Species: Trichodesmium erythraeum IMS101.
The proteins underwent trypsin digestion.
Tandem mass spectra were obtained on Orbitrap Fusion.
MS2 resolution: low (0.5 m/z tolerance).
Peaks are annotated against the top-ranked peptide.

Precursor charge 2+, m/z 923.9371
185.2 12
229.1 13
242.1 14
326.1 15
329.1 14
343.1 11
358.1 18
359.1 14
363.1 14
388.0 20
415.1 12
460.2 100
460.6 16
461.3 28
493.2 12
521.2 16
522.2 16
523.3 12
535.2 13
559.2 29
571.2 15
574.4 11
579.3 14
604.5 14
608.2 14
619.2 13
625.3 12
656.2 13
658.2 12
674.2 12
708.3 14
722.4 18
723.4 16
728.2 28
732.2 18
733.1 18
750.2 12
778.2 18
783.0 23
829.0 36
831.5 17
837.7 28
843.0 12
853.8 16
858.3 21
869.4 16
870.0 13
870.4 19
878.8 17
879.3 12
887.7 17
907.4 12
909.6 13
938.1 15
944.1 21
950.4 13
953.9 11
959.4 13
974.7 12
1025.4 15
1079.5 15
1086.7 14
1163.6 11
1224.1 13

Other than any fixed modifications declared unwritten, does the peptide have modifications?
No reportable modification.

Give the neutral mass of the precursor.
1845.860 Da, the result of (m/z minus 1.00728) times 2.

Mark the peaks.
363.1 y3 +SEK, 460.2 y4 +P, 559.2 y5 +V, 722.4 y6 +Y, 869.4 y7 +F, 1079.5 y9 +PI, 229.1 b3 +GNG, 415.1 b5-H2O, 750.2 b8-H2O, 625.3 a7

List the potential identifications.
GNGGFGYDPIFYVPSEK
Est. probability: 99%

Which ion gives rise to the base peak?
Identity of m/z 460.2: y4 - the last 4 residues (PSEK), charge 1+.

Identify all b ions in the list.
b3.

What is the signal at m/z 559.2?
Peak at m/z 559.2, assigned y5: the last 5 residues (VPSEK), charge 1+.

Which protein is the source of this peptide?
dITP/XTP pyrophosphatase (Tery_1005, Q117E1), residues 152 to 168.